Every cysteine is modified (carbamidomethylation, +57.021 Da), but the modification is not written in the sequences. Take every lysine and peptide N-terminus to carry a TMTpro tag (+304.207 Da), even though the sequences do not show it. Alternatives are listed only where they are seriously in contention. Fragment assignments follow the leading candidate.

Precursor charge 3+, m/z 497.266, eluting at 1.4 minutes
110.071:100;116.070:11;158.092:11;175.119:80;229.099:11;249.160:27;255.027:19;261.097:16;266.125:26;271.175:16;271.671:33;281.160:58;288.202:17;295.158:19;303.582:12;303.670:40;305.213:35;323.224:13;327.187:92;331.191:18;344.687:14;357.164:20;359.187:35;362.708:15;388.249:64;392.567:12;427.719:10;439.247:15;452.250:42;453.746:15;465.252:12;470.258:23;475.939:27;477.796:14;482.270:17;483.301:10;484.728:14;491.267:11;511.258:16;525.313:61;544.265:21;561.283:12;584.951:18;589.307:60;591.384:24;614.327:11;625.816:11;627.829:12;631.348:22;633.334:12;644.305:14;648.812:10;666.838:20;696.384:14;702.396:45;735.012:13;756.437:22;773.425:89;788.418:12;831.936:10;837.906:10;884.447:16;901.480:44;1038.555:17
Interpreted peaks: 175.119 [y_1+] | 288.202 [y_2+] | 631.348 [y_5+] | 702.396 [y_6+] | 773.425 [y_7+] | 901.480 [y_8+] | 1038.555 [y_9+] | 452.250 [b_1+] | 589.307 [b_2+] | 295.158 [b_2++] | 359.187 [b_3++] | 788.418 [b_4+] | 158.092 [y_1-NH3+] | 271.175 [y_2-NH3+] | 614.327 [y_5-NH3+] | 884.447 [y_8-NH3+] | 511.258 [y_9-NH3++] | 525.313 [b_2-CH4SO+] | 491.267 [prec-H2O+++] | 266.125 [internal-HQ] | 110.071 [imm H] | 305.213 [whole tag]
ID: M(ox)HQAAQNTIR (99%)
Chemical formula: C55[13C]7H105N19[15N]2O19S
Calculated monoisotopic mass: 1488.7792 Da
Bonds covered: 7 of 9
Protein match: BBSome-interacting protein 1 (BBIP1, A8MTZ0)
Protein positions: 69-78
Protein's organism: Homo sapiens
Order not fixed by the main ion series: Q6-T8

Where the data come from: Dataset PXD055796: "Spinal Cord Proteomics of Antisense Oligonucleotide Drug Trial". Sampled organism(s): Homo sapiens. Conditions of this sample: run type: fraction series; material: spinal cord tissue; extract: high-pH reversed-phase peptide fraction; fraction: 56. Peptides were generated by digestion with trypsin. For these measurements the instrument was Orbitrap Astral and fragmentation was done by HCD.